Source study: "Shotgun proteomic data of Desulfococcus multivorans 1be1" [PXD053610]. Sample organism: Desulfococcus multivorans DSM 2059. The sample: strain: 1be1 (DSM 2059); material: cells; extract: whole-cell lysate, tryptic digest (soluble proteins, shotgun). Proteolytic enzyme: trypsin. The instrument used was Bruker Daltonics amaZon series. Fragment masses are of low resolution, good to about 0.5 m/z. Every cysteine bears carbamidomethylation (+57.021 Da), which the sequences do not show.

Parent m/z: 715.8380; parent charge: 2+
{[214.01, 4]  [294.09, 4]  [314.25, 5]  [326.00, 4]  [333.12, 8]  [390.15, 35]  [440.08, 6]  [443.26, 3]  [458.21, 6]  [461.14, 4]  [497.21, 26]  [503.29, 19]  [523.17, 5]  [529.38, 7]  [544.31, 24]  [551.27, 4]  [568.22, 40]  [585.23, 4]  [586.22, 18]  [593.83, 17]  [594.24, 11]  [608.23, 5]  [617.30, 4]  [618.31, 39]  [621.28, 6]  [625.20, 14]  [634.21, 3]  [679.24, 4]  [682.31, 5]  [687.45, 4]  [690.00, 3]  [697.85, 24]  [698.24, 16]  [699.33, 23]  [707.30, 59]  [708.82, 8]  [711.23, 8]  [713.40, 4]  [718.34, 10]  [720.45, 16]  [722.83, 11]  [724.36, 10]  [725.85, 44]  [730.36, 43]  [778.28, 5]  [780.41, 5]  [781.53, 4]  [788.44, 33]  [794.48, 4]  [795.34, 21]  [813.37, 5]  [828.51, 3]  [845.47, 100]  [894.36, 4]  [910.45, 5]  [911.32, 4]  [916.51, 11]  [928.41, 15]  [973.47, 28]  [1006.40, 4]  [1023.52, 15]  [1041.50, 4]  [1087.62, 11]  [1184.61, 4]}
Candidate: EDVNGAGGLDIGGEK
Match probability: 0.99
Modified residues: none
Molecular formula: C58H95N17O25
Monoisotopic mass: 1429.6685 Da
Explained intensity: 62%
Backbone bonds with an ion: 10 of 14
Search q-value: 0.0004
Taxon: Desulfococcus multivorans
Measured neutral mass: 1429.661 Da
Ions assigned:
333.12,y3
390.15,y4
458.21,b4
497.21,b5-H2O
503.29,y5
544.31,y12²⁺
568.22,b6-H2O
586.22,b6
593.83,y13²⁺
618.31,y6
625.20,b7-H2O
682.31,b8-H2O
707.30,precursor-H2O²⁺
713.40,y7-H2O
788.44,y8
795.34,b9-H2O
813.37,b9
828.51,y9-NH3
845.47,y9
910.45,b10-H2O
916.51,y10
928.41,b10
973.47,y11
1023.52,b11-H2O
1041.50,b11
1087.62,y12